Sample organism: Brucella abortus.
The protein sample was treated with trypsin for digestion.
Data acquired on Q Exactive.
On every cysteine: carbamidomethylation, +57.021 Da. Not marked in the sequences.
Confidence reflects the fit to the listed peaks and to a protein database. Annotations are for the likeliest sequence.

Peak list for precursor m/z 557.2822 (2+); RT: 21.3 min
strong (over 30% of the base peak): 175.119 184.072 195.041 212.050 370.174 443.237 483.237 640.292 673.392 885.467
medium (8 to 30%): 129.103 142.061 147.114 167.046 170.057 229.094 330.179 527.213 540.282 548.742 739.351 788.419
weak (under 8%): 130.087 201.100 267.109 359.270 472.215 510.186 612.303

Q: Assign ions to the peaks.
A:
ion	m/z
y1-18	129.103
y1-17	130.087
y1	147.114
a2	201.100
b2	229.094
y3	359.270
y8^2	443.237
PDNAE internal	527.213
PDNAEL internal	640.292
y6	673.392
y7	788.419
y8	885.467

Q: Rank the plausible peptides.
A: NNPDNAELVK
Reliability: very strong, 99%
Other possibilities: nothing close